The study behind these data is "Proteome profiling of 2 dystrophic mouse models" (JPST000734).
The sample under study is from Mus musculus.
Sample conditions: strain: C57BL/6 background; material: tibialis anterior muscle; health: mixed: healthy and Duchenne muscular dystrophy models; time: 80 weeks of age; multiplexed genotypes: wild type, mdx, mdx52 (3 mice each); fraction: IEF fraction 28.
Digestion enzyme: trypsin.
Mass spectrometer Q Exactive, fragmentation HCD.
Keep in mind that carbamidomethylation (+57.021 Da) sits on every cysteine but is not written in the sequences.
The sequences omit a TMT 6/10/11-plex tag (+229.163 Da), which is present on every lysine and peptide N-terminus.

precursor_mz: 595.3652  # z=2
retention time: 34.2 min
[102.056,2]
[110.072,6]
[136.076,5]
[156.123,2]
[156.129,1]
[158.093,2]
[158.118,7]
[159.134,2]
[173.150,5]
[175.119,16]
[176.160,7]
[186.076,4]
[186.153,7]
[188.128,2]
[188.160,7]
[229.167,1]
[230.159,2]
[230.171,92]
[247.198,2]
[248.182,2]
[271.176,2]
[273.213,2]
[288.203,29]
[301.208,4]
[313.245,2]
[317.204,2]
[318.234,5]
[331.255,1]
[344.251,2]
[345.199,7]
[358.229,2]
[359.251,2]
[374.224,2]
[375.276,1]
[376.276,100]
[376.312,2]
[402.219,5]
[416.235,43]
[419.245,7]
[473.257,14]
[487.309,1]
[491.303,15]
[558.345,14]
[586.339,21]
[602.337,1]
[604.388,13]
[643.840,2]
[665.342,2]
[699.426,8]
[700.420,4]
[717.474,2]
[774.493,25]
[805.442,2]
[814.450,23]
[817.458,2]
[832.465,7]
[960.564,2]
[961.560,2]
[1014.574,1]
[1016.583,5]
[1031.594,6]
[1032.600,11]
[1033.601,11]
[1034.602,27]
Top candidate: EGGLIDK
Probability correct: 0.40
Alternatives: EGGLLDK (0.40); GGELLDK (0.05)
Neutral mass: 1188.716 Da
Peak annotations, assuming the first: 102.056: imm E; 230.171: cleaved tag; 359.251: y1-NH3+; 376.276: y1+; 416.235: b2+; 473.257: b3+; 491.303: y2+; 558.345: a4+; 586.339: b4+; 604.388: y3+; 699.426: b5+; 717.474: y4+; 774.493: y5+; 814.450: b6+